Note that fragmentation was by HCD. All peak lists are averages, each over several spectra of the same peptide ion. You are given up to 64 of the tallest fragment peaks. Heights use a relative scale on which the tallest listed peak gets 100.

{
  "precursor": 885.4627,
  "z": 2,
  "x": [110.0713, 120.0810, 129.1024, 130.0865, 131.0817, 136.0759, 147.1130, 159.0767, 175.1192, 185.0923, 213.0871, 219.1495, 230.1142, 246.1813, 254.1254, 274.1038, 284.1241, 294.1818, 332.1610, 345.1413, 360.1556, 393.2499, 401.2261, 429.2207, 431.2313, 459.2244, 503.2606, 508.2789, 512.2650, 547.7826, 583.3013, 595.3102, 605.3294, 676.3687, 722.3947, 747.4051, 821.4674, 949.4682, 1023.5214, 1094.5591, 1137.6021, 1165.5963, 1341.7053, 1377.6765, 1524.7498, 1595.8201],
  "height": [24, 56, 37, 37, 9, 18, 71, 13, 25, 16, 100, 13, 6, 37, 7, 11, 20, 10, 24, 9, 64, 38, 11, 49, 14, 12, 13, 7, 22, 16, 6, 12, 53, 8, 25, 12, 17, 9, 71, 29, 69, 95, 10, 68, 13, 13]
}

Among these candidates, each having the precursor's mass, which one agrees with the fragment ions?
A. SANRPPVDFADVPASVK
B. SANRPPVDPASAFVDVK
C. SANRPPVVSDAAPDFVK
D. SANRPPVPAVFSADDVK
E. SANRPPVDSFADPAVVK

C, SANRPPVVSDAAPDFVK. How many b and y ions does each candidate match? 7 for A, 8 for B, 21 for C, 7 for D and 7 for E.

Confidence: high
Matched peaks:
213.0871 internal PD
1165.5963 b12+
147.1130 y1+
1023.5214 b10+
1137.6021 a12+
1377.6765 b14+
360.1556 internal PDF
120.0810 Imm-F
605.3294 y5+
429.2207 b4+
393.2499 y3+
130.0865 y1-NH3+
246.1813 y2+
129.1024 y1-H2O+
1094.5591 b11+
722.3947 b7+
512.2650 b10++
284.1241 internal APD
821.4674 b8+
185.0923 internal PD-CO
547.7826 b11++
159.0767 b2+
1524.7498 b15+
503.2606 b10-H2O++
747.4051 y7+
459.2244 internal PDFV
595.3102 internal PPVVSD
401.2261 a4+
274.1038 internal SDA
1341.7053 y13+
294.1818 internal PPV
949.4682 y9+
131.0817 a2+
345.1413 internal SDAA
676.3687 y6+
508.2789 y4+
583.3013 b12++